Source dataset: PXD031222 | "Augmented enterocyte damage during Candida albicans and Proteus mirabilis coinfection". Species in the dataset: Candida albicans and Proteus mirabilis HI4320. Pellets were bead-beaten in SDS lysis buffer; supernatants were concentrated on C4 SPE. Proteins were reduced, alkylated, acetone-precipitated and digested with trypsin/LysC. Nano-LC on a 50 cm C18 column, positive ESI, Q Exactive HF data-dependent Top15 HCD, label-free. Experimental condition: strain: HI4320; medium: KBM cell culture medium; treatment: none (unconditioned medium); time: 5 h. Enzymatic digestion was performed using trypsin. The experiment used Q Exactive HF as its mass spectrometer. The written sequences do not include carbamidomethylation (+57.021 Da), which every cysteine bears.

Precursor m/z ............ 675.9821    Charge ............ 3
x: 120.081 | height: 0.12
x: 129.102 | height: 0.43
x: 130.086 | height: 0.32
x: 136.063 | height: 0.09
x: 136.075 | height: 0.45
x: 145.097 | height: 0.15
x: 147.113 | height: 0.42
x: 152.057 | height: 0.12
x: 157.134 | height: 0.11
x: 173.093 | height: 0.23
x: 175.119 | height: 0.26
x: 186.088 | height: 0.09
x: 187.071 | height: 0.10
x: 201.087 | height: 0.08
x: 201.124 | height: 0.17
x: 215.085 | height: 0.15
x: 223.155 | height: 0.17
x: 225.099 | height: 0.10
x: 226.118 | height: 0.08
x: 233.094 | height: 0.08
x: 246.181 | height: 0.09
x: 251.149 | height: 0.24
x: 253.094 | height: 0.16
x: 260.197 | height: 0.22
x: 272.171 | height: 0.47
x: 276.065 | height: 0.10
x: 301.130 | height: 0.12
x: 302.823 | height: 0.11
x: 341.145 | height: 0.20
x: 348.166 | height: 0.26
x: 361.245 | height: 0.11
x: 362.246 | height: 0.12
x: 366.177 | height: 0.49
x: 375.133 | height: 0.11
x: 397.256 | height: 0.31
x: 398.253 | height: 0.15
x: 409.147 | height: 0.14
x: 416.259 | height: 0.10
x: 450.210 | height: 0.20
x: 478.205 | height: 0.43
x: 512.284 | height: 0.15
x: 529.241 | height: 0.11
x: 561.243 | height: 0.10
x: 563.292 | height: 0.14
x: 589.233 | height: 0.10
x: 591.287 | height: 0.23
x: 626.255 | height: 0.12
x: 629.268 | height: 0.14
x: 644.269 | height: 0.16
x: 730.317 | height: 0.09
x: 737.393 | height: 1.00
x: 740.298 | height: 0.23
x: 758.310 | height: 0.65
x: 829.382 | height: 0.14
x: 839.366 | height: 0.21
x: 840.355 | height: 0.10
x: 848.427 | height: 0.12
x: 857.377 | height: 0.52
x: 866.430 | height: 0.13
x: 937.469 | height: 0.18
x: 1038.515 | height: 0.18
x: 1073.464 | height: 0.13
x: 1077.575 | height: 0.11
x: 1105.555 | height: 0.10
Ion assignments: 129.102 is y1-H2O, 130.086 is y1-NH3, 136.075 is imm. Y, 145.097 is int(TA-CO), 147.113 is y1, 173.093 is int(TA), 201.087 is int(AE), 201.124 is a2, 215.085 is int(MT-H2O), 223.155 is int(HI-CO), 225.099 is int(DH-CO), 226.118 is int(PQ), 233.094 is int(MT), 251.149 is int(HI), 253.094 is int(DH), 260.197 is y2, 301.130 is int(HY), 341.145 is int(PQD), 348.166 is b3-H2O, 366.177 is b3, 397.256 is y3, 478.205 is int(PQDH), 512.284 is y4, 529.241 is b4, 591.287 is int(PQDHI), 626.255 is b5-H2O, 644.269 is b5, 730.317 is a6, 737.393 is y6, 740.298 is b6-H2O, 758.310 is b6, 829.382 is a7, 839.366 is b7-H2O, 840.355 is b7-NH3, 848.427 is y7-H2O, 857.377 is b7, 866.430 is y7, 937.469 is y8, 1038.515 is y9
Sequences that fit:
1. EVHYDNVMTAEPQDHIK (99%)
Modifications: none | Mass error: -0.8 ppm | Explained intensity: 74% | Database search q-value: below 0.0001 | Source protein: Right origin-binding protein (rob, B4EY53) | Organism: Proteus mirabilis | Residues the ladder does not order: E1-H3, P12-Q13